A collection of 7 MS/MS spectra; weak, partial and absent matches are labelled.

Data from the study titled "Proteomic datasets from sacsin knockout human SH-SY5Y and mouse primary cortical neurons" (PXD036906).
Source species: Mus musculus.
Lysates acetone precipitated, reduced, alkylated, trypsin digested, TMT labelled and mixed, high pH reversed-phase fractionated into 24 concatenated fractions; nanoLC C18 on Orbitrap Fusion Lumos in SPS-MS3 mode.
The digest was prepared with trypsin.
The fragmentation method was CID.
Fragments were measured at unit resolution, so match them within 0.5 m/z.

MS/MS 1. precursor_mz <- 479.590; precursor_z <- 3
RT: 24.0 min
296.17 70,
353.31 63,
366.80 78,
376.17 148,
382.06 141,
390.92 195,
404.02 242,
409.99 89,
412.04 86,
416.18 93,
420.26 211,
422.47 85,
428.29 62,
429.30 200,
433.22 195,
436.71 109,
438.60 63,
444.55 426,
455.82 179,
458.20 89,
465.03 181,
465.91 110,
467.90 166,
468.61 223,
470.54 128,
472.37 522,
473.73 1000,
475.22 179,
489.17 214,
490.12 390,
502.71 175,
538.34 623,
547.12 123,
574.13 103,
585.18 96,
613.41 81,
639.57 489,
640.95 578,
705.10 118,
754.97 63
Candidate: [TMT6plex]-DTGAMNQGGK[TMT6plex] (near certain, 99%)
Labelled peaks: 473.73 = precursor-H2O^3, 490.12 = y(3), 433.22 = y(2), 475.22 = a(3), 502.71 = b(8)^2, 467.90 = y(7)^2, 376.17 = y(1), 547.12 = y(9)^2, 705.10 = b(5), 574.13 = b(4), 416.18 = y(2)-NH3, 409.99 = b(6)^2, 366.80 = y(5)^2, 353.31 = b(5)^2, 428.29 = b(2)-H2O

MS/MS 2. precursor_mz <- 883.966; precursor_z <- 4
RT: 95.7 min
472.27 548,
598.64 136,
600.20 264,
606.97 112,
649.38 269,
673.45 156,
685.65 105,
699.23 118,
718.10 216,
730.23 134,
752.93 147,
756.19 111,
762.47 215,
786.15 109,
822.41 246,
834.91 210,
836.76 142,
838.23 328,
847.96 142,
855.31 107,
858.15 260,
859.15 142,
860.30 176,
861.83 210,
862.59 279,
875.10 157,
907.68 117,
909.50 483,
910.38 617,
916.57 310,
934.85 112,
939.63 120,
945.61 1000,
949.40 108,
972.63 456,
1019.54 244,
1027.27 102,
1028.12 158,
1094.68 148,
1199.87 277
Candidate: [TMT6plex]-GRNDTFYLTPEPVVAPNSPIWYSVQPISR (very likely, 90%)
Labelled peaks: 945.61 = b(15)^2, 910.38 = b(14)^2, 472.27 = y(4), 1199.87 = b(20)^2, 649.38 = b(9)^2, 600.20 = y(5), 858.15 = y(15)^2, 822.41 = y(14)^2, 762.47 = b(11)^2, 673.45 = y(11)^2, 1094.68 = b(18)^2, 699.23 = y(6), 907.68 = y(16)^2, 949.40 = y(8)

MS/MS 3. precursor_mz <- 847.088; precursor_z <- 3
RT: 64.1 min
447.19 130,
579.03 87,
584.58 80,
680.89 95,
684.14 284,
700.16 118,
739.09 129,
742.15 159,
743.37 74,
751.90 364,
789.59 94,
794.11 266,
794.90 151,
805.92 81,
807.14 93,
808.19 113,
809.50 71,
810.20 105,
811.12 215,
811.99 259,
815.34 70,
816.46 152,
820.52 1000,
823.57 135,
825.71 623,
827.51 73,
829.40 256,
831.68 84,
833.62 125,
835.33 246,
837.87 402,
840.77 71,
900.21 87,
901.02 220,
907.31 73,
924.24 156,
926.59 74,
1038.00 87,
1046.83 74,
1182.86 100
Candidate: [TMT6plex]-AAQLEPITYTQGLNAC[Carbamidomethyl]EQM[Oxidation]R (very likely, 90%)
Labelled peaks: 751.90 = b(12)^2, 794.11 = y(13)^2, 901.02 = b(15)^2, 742.15 = b(5), 924.24 = y(7), 739.09 = y(5), 808.19 = b(13)^2, 810.20 = y(6), 1182.86 = b(19)^2, 579.03 = y(4), 907.31 = y(7)-NH3

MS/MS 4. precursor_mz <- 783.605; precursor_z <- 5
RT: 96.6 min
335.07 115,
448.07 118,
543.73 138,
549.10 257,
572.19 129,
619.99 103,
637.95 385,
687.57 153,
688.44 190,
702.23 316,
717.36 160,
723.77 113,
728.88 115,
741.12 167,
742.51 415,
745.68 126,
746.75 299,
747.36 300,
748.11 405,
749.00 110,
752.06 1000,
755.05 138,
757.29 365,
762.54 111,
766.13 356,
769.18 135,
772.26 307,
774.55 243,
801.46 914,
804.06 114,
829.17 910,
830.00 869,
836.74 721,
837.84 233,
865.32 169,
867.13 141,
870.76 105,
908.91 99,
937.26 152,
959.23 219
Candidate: [TMT6plex]-LASPSGSTSSGLEVVAPEVTSAPVSGPGILDDSATIC[Carbamidomethyl]R (very likely, 90%)
Labelled peaks: 829.17 = b(7) or y(16)^2, 742.51 = b(6), 549.10 = y(4), 959.23 = y(19)^2, 937.26 = y(8), 448.07 = y(3), 335.07 = y(2), 619.99 = y(5)

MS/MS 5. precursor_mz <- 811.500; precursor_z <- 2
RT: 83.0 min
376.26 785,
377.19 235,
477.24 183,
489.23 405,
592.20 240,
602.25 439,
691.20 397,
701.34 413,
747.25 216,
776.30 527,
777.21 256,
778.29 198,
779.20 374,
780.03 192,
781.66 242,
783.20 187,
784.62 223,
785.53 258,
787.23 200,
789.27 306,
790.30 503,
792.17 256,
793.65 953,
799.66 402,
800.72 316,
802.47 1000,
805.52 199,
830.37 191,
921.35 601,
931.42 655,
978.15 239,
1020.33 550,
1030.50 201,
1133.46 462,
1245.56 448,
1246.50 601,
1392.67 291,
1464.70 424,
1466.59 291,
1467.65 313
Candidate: [TMT6plex]-FGGTVTEVLLK[TMT6plex] (near certain, 99%)
Labelled peaks: 802.47 = precursor-H2O^2, 376.26 = y(1), 931.42 = y(6), 1246.50 = b(10), 921.35 = b(7), 1020.33 = b(8), 1133.46 = b(9), 1245.56 = y(10), 602.25 = y(3), 701.34 = y(4), 489.23 = y(2), 691.20 = b(5), 792.17 = b(6), 592.20 = b(4), 1030.50 = y(7), 830.37 = y(5)

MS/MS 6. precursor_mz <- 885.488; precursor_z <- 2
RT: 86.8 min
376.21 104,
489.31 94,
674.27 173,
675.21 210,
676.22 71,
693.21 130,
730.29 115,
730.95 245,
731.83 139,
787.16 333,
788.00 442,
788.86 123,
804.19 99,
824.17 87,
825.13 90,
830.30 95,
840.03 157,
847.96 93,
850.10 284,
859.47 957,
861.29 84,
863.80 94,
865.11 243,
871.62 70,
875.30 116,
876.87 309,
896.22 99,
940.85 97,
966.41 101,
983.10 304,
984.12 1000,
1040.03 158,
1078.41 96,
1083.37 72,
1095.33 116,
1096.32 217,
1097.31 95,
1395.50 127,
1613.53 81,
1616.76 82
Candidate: [TMT6plex]-TSFQMAAEWLK[TMT6plex] (near certain, 99%)
Labelled peaks: 675.21 = y(3) or b(4)-H2O, 693.21 = b(4), 875.30 = y(5), 1095.33 = b(8), 376.21 = y(1), 966.41 = b(7), 804.19 = y(4), 1078.41 = b(8)-NH3, 489.31 = y(2), 824.17 = b(5)

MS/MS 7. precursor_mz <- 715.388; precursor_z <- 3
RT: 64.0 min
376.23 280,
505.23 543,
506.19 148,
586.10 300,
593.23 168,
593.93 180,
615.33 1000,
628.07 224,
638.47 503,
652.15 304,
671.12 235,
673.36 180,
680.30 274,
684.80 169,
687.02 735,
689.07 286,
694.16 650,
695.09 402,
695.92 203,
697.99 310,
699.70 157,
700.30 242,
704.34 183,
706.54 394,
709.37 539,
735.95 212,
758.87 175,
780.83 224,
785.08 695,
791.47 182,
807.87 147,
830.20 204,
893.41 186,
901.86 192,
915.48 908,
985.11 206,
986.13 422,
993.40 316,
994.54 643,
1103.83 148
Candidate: [TMT6plex]-EGIVTADIIGVANEDSRR (toss-up, 60%)
Labelled peaks: 615.33 = y(11)^2, 915.48 = b(7), 709.37 = precursor-H2O^3, 893.41 = y(17)^2, 758.87 = y(14)^2, 684.80 = b(12)^2